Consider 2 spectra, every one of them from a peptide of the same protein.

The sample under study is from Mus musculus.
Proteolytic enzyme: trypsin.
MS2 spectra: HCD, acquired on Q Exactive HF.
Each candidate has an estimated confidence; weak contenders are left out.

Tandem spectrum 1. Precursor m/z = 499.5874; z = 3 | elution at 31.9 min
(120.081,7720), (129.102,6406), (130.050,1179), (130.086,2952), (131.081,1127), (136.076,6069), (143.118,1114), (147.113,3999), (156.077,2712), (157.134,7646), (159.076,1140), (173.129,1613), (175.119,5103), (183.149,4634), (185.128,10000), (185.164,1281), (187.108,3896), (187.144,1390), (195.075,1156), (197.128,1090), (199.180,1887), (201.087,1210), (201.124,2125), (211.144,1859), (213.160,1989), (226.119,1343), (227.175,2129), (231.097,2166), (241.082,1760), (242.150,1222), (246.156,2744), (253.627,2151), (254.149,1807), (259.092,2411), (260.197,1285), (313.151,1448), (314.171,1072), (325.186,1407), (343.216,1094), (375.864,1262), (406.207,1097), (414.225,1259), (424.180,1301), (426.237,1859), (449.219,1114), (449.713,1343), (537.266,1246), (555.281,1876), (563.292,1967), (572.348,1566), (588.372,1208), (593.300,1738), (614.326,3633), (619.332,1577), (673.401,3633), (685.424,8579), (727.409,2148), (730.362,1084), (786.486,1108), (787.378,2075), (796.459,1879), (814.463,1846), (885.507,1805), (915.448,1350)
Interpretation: EEIPLQGHAFEAR [firm]
Fragment ions: 120.081 is imm F, 175.119 is y1, 231.097 is a2, 241.082 is b2-H2O, 246.156 is y2, 259.092 is b2, 375.864 is y10³⁺, 449.219 is y8-H2O²⁺, 449.713 is y8-NH3²⁺, 563.292 is y10²⁺, 593.300 is y5, 730.362 is y6, 787.378 is y7, 915.448 is y8

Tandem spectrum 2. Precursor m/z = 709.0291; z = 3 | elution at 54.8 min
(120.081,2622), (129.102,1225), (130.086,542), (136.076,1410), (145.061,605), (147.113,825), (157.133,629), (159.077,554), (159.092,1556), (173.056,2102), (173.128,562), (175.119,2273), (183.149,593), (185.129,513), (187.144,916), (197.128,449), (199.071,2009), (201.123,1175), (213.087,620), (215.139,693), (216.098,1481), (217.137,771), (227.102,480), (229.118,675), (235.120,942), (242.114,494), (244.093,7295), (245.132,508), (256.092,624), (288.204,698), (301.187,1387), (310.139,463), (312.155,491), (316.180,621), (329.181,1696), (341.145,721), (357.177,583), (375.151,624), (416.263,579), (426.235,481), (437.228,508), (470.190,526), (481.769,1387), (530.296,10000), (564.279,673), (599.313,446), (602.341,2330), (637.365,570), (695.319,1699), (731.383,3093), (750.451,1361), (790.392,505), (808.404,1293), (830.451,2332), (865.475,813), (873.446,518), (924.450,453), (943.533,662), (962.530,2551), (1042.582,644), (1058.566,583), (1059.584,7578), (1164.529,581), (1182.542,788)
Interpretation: HPVTEMITGTDLVEWQLR [firm]
Fragment ions: 159.092 is imm W, 175.119 is y1, 235.120 is b2, 288.204 is y2, 316.180 is b3-H2O, 375.151 is internal TGTD, 416.263 is y3, 564.279 is b5, 602.341 is y4, 695.319 is b6, 731.383 is y5, 790.392 is b7-H2O, 808.404 is b7, 830.451 is y6, 943.533 is y7, 1058.566 is y8, 1164.529 is b11-H2O, 1182.542 is b11

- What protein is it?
  Methylcrotonoyl-CoA carboxylase subunit alpha, mitochondrial (Mccc1, Q99MR8).

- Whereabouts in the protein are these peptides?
  HPVTEMITGTDLVEWQLR (340-357), EEIPLQGHAFEAR (369-381).

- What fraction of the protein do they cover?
  31 of 717 residues; coverage 4%.